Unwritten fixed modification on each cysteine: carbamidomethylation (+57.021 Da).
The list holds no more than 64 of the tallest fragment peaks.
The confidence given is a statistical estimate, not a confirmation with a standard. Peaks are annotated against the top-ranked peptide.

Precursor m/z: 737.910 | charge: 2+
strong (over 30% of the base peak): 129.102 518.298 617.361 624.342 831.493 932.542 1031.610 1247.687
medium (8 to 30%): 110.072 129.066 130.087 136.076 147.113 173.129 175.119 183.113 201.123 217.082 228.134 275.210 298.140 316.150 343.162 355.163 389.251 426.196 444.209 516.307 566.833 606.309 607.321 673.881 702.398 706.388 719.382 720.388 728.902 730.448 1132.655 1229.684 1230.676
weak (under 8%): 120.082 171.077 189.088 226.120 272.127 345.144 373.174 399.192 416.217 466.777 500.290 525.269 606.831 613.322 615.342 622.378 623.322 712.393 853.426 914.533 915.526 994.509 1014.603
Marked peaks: b(2) = 129.066 | y(1)-H2O = 129.102 | y(1)-NH3 = 130.087 | y(1) = 147.113 | internal TV-CO = 173.129 | internal TV-H2O = 183.113 | internal N(deam)T-CO = 189.088 | internal TV = 201.123 | internal N(deam)T = 217.082 | b(3) = 228.134 | internal GVN(deam) = 272.127 | y(2) = 275.210 | internal VN(deam)T-H2O = 298.140 | internal VN(deam)T = 316.150 | b(4) = 343.162 | internal GVN(deam)T = 373.174 | y(3) = 389.251 | a(5) = 416.217 | b(5)-H2O = 426.196 | b(5) = 444.209 | y(8)²⁺ = 466.777 | y(9)²⁺ = 516.307 | y(4) = 518.298 | b(6)-H2O = 525.269 | y(10)²⁺ = 566.833 | y(11)-H2O²⁺ = 615.342 | y(5) = 617.361 | y(11)²⁺ = 624.342 | y(12)²⁺ = 673.881 | y(13)²⁺ = 702.398 | p-H2O²⁺ = 728.902 | y(6) = 730.448 | y(7) = 831.493 | y(8)-H2O = 914.533 | y(8) = 932.542 | y(9) = 1031.610 | y(10) = 1132.655 | y(11)-H2O = 1229.684 | y(11) = 1247.687
Peptide call: AGVN(deam)TVTTLVENKK, high
Modifications: deamidation on N4
Molecular formula: C63H111N17O23
Explained intensity: 78%
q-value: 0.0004
Protein: Large ribosomal subunit protein eL8 (RPL7A, P62424)
Protein positions: 138-151
Organism: Homo sapiens
Observed mass: 1473.805 Da
Stretches of unproven order: none

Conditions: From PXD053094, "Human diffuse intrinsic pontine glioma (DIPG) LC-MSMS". The sample analysed here came from Homo sapiens. Sample conditions: material: anti-Flag immunoprecipitate from whole-cell lysate; extract: Flag affinity pull-down, SDS-PAGE gel bands. Proteolysis: trypsin. Spectra were acquired by HCD fragmentation; the instrument was Q Exactive HF.